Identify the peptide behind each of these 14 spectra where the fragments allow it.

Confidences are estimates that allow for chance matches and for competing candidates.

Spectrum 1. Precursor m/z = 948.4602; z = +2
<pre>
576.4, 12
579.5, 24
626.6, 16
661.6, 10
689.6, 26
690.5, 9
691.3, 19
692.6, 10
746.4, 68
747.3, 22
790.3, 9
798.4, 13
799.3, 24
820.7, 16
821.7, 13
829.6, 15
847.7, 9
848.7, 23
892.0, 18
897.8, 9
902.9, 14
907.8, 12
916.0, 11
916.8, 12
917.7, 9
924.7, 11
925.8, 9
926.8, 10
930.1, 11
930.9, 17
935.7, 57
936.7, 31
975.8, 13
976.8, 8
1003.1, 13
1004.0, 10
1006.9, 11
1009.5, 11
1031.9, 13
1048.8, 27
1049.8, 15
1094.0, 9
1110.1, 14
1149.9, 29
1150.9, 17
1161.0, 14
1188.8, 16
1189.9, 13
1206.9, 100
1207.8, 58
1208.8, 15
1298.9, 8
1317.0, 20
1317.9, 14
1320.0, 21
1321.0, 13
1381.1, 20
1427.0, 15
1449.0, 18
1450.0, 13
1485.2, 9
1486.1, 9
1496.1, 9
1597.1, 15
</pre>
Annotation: y5 = 579.5 | y6 +I = 692.6 | y7 +Q = 820.7 | y8 +D = 935.7 | y9 +L = 1048.8 | y10 +T = 1149.9 | y11 +G = 1206.9 | y12 +L = 1320.0 | y13 +E = 1449.0 | b4 = 576.4 | b5 +L = 689.6 | b7 +GT = 847.7 | b11 = 1317.0 | y11-18 = 1188.8 | b7-18 = 829.6 | b11-18 = 1298.9 | a5 = 661.6 | b5 iso1 = 690.5 | y8 iso1 = 936.7 | y9 iso1 = 1049.8 | y10 iso1 = 1150.9 | y11-18 iso1 = 1189.9 | y11 iso1 = 1207.8 | b11 iso1 = 1317.9 | y12 iso1 = 1321.0 | y13 iso1 = 1450.0
Possible peptides: {"IWM[Oxidation]ELGTLDQISESEK picked at isotope +1": 0.99}

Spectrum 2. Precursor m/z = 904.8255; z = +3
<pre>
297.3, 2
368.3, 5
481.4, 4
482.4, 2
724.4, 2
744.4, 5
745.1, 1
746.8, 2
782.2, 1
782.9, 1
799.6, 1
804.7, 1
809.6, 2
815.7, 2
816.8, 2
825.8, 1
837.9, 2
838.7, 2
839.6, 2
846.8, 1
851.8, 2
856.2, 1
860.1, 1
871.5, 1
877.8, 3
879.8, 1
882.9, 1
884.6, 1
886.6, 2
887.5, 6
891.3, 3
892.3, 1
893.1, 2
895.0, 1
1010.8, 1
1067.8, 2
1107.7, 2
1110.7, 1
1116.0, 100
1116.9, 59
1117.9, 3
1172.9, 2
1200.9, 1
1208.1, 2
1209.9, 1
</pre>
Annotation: y19^2+ = 1067.8 | y20^2+ +P = 1116.0 | y21^2+ +I = 1172.9 | y22^2+ +A = 1208.1 | b16^2+ = 815.7
Possible peptides: {"VVVAIPIFN[Deamidated]GFTALDAIGPYEVLHR": 0.85}

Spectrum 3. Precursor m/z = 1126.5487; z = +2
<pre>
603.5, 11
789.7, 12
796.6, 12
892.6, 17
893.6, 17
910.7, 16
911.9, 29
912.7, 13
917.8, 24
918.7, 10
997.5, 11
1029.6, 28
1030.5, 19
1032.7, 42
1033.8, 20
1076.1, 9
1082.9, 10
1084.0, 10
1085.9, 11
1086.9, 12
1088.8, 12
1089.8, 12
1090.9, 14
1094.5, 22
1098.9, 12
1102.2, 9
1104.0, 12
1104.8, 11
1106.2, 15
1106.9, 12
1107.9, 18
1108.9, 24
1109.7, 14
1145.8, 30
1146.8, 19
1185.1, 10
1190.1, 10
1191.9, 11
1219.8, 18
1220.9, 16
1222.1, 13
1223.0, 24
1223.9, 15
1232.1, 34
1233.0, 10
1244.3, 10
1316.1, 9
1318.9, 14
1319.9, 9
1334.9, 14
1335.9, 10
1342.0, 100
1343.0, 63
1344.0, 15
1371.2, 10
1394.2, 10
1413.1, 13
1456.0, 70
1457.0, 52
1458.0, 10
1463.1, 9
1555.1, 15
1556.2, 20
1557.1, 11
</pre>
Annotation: y5 = 603.5 | y6 +W = 789.7 | y7 +Q = 917.8 | y8 +D = 1032.7 | y9 +L = 1145.8 | y11 +PV = 1342.0 | y12 +N = 1456.0 | y13 +V = 1555.1 | b7 = 796.6 | b8 +N = 910.7 | b10 +PV = 1106.9 | b11 +L = 1219.8 | b12 +D = 1334.9 | b13 +Q = 1463.1 | b8-18 = 892.6 | b8-17 = 893.6 | b10-18 = 1088.8 | y7 iso1 = 918.7 | y8 iso1 = 1033.8 | y9 iso1 = 1146.8 | b11 iso1 = 1220.9 | b12 iso1 = 1335.9 | y11 iso1 = 1343.0 | y12 iso1 = 1457.0
Possible peptides: {"TM[Oxidation]VDSFVNPVLDQWNQVSR picked at isotope +1": 0.99}

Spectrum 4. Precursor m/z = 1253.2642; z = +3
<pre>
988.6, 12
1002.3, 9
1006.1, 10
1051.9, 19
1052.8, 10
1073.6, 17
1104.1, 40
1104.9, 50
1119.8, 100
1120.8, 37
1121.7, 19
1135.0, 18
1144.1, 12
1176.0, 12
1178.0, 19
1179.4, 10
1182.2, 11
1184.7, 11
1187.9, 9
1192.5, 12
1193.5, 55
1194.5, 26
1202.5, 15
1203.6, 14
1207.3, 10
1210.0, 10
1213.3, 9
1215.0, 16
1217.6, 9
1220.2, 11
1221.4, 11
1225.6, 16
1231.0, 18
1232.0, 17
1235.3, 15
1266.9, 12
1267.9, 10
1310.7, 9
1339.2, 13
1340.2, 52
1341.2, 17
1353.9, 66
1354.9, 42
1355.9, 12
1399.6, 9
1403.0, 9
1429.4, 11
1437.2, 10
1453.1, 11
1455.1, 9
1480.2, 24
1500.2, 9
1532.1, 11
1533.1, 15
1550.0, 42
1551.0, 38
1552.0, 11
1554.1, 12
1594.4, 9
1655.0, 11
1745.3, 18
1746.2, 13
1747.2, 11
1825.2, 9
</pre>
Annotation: y10 = 1119.8 | y11 +M[Oxidation] = 1266.9 | y12 +S = 1353.9 | y14 +TV = 1554.1 | y15 +T = 1655.0 | y21^2+ = 1104.1 | y22^2+ +F = 1178.0 | y23^2+ +S = 1221.4 | b13 = 1187.9 | b15 +QS = 1403.0 | b16 +F = 1550.0 | b21^2+ = 1002.3 | b22^2+ +V = 1051.9 | b25^2+ +TTV = 1202.5 | b25-18^2+ = 1193.5 | y10 iso1 = 1120.8 | y11 iso1 = 1267.9 | y12 iso1 = 1354.9 | b16 iso1 = 1551.0
Possible peptides: {"SPASVEVQSGGSTQSFPVEAGVTTVSM[Oxidation]PFQEGQQSAK picked at isotope +2": 0.70, "SPASVEVQSGGSTQ[Deamidated]SFPVEAGVTTVSM[Oxidation]PFQEGQQSAK picked at isotope +1": 0.15}
The 1 Da shift has two readings: isotope or deamidation.

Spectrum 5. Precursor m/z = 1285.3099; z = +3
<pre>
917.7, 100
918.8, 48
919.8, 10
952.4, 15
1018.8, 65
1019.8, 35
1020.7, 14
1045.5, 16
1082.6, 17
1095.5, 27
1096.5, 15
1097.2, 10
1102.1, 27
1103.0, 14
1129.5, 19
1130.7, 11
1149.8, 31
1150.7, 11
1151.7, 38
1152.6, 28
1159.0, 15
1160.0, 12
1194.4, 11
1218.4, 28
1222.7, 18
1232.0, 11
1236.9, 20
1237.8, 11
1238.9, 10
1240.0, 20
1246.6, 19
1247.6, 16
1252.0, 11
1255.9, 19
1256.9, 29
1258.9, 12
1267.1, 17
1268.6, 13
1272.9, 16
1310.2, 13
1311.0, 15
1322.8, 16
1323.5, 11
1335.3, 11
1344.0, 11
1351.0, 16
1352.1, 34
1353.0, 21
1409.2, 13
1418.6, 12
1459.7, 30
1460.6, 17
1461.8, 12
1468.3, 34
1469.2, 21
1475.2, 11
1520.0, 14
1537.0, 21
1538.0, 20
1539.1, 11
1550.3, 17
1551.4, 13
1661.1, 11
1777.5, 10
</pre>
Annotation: y9 = 917.7 | y10 +T = 1018.8 | y11 +M = 1149.8 | y12 +S = 1236.9 | y13 +N = 1351.0 | y15 +GE = 1537.0 | b21^2+ = 1159.0 | b23^2+ +GE = 1252.0 | b25^2+ +NS = 1352.1 | b27^2+ +MT = 1468.3 | y9 iso1 = 918.8 | y10 iso1 = 1019.8 | y11 iso1 = 1150.7 | y12 iso1 = 1237.8 | y15 iso1 = 1538.0
Possible peptides: {"APSSFIVNNEN[Deamidated]VSTSIIEWILGENSMTPSTVESVAK picked at isotope +2": 0.30, "APSSFIVN[Deamidated]NENVSTSIIEWILGENSMTPSTVESVAK picked at isotope +2": 0.25, "APSSFIVNN[Deamidated]ENVSTSIIEWILGENSMTPSTVESVAK picked at isotope +2": 0.25, "APSSFIVNNENVSTSIIEWILGENSMTPSTVESVAK picked at isotope +3": 0.05}
The 1 Da shift has two readings: isotope or deamidation.

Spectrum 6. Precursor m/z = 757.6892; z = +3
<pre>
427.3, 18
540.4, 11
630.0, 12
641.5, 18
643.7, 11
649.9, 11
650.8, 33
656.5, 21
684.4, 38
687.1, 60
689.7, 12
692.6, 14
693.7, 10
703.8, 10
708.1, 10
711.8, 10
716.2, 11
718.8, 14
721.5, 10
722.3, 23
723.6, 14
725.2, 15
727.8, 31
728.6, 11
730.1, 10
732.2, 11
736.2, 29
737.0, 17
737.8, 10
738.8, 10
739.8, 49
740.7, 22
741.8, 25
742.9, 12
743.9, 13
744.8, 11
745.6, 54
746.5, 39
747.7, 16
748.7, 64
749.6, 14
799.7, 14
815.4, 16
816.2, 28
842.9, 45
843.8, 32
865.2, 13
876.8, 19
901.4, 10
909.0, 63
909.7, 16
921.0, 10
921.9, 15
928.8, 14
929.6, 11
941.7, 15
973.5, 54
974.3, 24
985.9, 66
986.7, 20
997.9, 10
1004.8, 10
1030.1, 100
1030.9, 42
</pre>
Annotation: y14^2+ = 815.4 | y17^2+ +LQV = 985.9 | b5 = 641.5 | b12^2+ or b18^3+ = 727.8
Possible peptides: {"YHLQVPWDDNANKPHAYMA picked at isotope +1": 0.35, "YHLQVPWDDN[Deamidated]ANKPHAYMA": 0.05}
The 1 Da shift has two readings: isotope or deamidation.

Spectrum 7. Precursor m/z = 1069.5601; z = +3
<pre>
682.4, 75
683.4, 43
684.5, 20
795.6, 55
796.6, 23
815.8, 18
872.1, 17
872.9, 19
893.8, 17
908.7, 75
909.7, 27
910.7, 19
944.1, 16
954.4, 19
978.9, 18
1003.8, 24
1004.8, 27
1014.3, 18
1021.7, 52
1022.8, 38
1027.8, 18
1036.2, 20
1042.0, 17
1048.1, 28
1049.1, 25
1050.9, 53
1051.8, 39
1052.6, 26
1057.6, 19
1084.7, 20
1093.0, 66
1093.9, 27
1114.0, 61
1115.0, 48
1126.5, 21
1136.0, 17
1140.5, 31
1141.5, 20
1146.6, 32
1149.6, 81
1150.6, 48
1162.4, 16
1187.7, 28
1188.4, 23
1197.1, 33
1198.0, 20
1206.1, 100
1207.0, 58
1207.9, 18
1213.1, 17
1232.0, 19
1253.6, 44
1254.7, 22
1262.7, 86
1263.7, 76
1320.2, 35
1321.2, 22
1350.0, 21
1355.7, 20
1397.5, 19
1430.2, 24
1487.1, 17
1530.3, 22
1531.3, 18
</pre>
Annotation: y6 = 682.4 | y7 +L = 795.6 | y8 +L = 908.7 | y9 +L = 1021.7 | y26^2+ = 1430.2 | b16^2+ = 872.1 | b20^2+ = 1093.0 | b21^2+ +L = 1149.6 | b22^2+ +L = 1206.1 | b23^2+ +L = 1262.7 | b24^2+ +D = 1320.2 | b27^2+ +AM[Oxidation]D = 1487.1 | b28^2+ +S = 1530.3 | b19-18^2+ = 1027.8 | b15^2+ or y15-18^2+ = 815.8 | y6 iso1 = 683.4 | y7 iso1 = 796.6 | y8 iso1 = 909.7 | y9 iso1 = 1022.8
Possible peptides: {"TVFLGHQLDDFVADAIISQ[Deamidated]LLLLDAM[Oxidation]DSK picked at isotope +1": 0.65, "TVFLGHQ[Deamidated]LDDFVADAIISQLLLLDAM[Oxidation]DSK picked at isotope +1": 0.10, "TVFLGHQLDDFVADAIISQLLLLDAM[Oxidation]DSK picked at isotope +2": 0.10}
The 1 Da shift has two readings: isotope or deamidation.

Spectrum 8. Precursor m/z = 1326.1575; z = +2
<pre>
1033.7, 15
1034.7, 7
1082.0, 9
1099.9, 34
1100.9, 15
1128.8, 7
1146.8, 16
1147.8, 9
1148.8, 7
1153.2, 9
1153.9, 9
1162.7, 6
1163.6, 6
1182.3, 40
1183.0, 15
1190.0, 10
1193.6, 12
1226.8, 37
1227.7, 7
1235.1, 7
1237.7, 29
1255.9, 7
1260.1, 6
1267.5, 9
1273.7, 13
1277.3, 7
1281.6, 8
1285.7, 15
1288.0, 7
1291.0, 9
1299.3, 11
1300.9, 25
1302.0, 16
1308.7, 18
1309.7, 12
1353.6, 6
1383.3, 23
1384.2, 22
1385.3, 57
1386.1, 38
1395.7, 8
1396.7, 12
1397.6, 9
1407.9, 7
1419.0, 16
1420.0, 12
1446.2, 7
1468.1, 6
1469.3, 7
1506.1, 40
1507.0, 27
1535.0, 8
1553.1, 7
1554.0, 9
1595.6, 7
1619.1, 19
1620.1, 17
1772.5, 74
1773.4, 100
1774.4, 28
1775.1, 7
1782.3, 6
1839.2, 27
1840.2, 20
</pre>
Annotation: y9 = 1099.9 | y11 +TW[Dioxidation] = 1419.0 | y12 +S = 1506.1 | y13 +L = 1619.1 | y14 +Y = 1782.3 | y15 +G = 1839.2 | y21^2+ = 1291.0 | b9 = 1033.7 | b10 +L = 1146.8 | b13 +STW[Dioxidation] = 1553.1 | y10-17 = 1300.9 | b10-18 = 1128.8 | b13-18 = 1535.0 | b9 iso1 = 1034.7 | y9 iso1 = 1100.9 | b10 iso1 = 1147.8 | y10-17 iso1 = 1302.0 | y11 iso1 = 1420.0 | y12 iso1 = 1507.0 | y13 iso1 = 1620.1 | y15 iso1 = 1840.2
Possible peptides: {"ALEQEEIGYLSTW[Dioxidation]PEALVAWWK": 0.25}

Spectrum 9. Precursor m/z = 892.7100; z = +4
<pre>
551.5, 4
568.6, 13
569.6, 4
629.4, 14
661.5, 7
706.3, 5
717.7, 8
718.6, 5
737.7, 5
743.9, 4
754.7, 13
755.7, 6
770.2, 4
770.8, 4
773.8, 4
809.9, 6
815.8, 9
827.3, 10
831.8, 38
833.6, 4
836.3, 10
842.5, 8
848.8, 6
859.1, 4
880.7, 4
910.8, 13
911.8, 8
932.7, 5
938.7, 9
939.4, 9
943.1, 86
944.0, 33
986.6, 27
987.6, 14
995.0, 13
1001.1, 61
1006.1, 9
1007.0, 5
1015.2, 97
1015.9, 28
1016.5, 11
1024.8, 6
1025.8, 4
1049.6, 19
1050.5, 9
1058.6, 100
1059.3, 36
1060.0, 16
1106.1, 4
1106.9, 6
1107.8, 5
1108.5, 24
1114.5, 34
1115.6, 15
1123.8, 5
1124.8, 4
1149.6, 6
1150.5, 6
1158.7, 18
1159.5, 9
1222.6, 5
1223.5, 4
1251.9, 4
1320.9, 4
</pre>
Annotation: none made
Possible peptides: unknown

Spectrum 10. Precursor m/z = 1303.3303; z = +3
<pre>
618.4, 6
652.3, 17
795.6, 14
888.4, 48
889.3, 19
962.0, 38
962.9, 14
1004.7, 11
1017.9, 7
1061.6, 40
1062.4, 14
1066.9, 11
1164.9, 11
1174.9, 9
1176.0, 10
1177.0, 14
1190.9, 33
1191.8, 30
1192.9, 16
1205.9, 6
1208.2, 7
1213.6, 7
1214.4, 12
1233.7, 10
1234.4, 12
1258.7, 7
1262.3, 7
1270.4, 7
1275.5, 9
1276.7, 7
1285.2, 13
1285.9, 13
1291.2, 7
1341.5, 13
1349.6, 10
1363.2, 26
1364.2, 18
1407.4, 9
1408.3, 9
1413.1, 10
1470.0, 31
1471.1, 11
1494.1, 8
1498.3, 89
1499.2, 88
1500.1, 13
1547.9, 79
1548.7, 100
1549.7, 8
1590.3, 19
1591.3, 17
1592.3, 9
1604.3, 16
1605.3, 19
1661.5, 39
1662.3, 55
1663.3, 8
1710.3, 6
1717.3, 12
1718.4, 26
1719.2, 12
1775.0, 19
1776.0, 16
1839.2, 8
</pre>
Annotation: y15 = 1775.0 | y15^2+ = 888.4 | y16^2+ +F = 962.0 | y18^2+ +AQ[Deamidated] = 1061.6 | y20^2+ +MV = 1177.0 | y21^2+ +D = 1234.4 | y23^2+ +EE = 1363.2 | y24^2+ +V = 1413.1 | y25^2+ +N = 1470.0 | y26^2+ +G = 1498.3 | y27^2+ +V = 1547.9 | y28^2+ +I = 1604.3 | y29^2+ +N = 1661.5 | y32^2+ +ELL = 1839.2 | b19^2+ = 1066.9 | y15 iso1 = 1776.0
Possible peptides: {"QTELLNIVGNVEEDMVAQ[Deamidated]FPFEVPEEYASRPLLK picked at isotope +2": 0.80}

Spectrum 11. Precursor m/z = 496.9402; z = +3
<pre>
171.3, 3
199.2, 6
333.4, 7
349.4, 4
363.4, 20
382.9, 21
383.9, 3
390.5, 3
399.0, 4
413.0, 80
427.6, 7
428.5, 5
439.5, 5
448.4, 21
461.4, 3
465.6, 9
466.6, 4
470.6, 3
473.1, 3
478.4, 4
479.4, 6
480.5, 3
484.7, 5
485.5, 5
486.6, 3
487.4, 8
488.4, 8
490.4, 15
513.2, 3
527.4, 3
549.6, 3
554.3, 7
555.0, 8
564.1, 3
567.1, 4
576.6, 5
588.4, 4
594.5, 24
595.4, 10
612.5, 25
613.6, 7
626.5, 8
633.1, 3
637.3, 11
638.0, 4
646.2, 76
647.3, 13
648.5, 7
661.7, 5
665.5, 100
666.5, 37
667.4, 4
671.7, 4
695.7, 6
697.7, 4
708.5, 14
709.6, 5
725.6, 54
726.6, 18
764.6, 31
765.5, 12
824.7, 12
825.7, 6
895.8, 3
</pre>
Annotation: y3 +QW[Trp->Kynurenin]K = 465.6 | y4 +E = 594.5 | y5 +A = 665.5 | y6 +V = 764.6 | y6^2+ = 382.9 | y11^2+ = 646.2 | y12^2+ +V = 695.7 | b2 +VV = 199.2 | b6 = 612.5 | b7 +I = 725.6 | b7^2+ = 363.4 | b8 +V = 824.7 | b8^2+ = 413.0 | b9 +A = 895.8 | y8-18^2+ = 487.4 | b7-17 = 708.5 | a2 = 171.3 | b9^2+ or y3-17 = 448.4 | y4 iso1 = 595.4 | b6 iso1 = 613.6 | y5 iso1 = 666.5 | b7-17 iso1 = 709.6 | b7 iso1 = 726.6 | y6 iso1 = 765.5 | b8 iso1 = 825.7
Possible peptides: {"VVDLANIVAEQW[Trp->Kynurenin]K": 0.85}

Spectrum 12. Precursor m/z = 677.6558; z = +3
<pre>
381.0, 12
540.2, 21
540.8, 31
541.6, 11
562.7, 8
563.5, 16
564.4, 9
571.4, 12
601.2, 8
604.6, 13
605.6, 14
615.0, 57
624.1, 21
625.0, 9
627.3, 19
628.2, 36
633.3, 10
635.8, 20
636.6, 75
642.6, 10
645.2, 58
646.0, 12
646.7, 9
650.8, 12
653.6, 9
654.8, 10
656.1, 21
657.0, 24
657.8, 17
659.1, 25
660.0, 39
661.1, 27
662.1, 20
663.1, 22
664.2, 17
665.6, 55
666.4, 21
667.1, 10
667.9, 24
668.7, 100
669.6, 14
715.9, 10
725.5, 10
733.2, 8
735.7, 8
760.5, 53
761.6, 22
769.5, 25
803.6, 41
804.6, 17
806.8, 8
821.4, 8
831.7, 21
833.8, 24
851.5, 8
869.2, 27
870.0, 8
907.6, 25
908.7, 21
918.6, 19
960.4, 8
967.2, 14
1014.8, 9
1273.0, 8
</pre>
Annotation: y7 = 760.5 | y7^2+ = 381.0 | y8 +A = 831.7 | y12^2+ = 615.0 | b7 = 803.6 | b11^2+ = 601.2 | b12^2+ +A = 636.6 | b16^2+ = 821.4 | y7 iso1 = 761.6 | b7 iso1 = 804.6
Possible peptides: {"VSHTSYQPN[Deamidated]GQAPVSSTNR": 0.55, "VSHTSYQPNGQ[Deamidated]APVSSTNR": 0.30}
These differ only in where the modification sits.

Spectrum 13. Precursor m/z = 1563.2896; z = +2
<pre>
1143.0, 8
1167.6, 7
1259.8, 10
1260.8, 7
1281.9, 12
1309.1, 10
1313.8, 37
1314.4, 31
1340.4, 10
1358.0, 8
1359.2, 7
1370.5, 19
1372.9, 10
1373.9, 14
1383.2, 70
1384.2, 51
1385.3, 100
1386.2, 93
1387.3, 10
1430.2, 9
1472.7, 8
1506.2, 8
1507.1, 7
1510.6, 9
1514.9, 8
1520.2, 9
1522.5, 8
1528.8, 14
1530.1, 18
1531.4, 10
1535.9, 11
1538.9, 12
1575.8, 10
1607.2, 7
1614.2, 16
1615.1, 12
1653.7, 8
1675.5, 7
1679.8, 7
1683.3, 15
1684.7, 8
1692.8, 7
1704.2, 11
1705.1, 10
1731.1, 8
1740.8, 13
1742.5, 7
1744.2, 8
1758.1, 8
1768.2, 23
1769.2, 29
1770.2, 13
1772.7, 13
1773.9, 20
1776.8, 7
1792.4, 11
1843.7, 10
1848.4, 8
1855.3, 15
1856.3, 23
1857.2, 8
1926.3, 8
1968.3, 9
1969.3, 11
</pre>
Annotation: none made
Possible peptides: no confident match

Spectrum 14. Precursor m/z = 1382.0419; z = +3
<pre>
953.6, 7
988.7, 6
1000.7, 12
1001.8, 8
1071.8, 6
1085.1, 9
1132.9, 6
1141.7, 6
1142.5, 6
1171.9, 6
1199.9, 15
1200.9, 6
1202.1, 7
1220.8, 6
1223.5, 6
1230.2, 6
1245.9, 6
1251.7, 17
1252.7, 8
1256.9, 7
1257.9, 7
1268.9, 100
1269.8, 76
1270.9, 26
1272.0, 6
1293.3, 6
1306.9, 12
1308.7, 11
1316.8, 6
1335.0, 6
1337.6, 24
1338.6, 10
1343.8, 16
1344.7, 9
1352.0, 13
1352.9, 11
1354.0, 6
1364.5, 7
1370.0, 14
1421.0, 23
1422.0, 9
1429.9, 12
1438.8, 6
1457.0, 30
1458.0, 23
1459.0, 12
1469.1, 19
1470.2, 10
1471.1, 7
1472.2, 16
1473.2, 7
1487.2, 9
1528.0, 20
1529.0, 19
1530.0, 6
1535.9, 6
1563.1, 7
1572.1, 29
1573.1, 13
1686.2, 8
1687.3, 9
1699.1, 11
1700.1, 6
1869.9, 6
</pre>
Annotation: y8 = 953.6 | y11 +PAM[Oxidation] = 1268.9 | y13 +ST = 1457.0 | y14 +A = 1528.0 | y25^2+ = 1337.6 | y28^2+ +GIV = 1472.2 | y29^2+ +Q = 1535.9 | b10 = 1000.7 | b11 +A = 1071.8 | b12 +Q = 1199.9 | b13 +G = 1256.9 | b15 +IV = 1469.1 | y13-18 = 1438.8 | b14-18 = 1352.0 | b14 or y12 = 1370.0 | b10 iso1 = 1001.8 | y11 iso1 = 1269.8 | y13 iso1 = 1458.0 | b15 iso1 = 1470.2 | y14 iso1 = 1529.0
Possible peptides: {"ISASSLEQAIAQGIVDTGLDVVLYGLASTPAM[Oxidation]FNSTVTER picked at isotope +3": 0.60, "ISASSLEQAIAQGIVDTGLDVVLYGLASTPAM[Oxidation]FN[Deamidated]STVTER picked at isotope +2": 0.20, "ISASSLEQAIAQ[Deamidated]GIVDTGLDVVLYGLASTPAM[Oxidation]FNSTVTER picked at isotope +2": 0.10}
The 1 Da shift has two readings: isotope or deamidation.

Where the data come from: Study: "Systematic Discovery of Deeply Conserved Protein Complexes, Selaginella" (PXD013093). Derived from Selaginella moellendorffii. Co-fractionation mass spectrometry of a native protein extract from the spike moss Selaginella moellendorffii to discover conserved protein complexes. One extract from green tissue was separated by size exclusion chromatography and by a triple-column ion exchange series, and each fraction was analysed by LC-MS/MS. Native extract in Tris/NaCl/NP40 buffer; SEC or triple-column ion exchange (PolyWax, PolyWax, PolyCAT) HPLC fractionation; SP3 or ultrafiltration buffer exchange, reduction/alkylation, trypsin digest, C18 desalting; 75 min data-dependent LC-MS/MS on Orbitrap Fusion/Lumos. The digestion used trypsin. Acquisition was done on Orbitrap Fusion Lumos. Fragment m/z values are accurate only to about 0.5.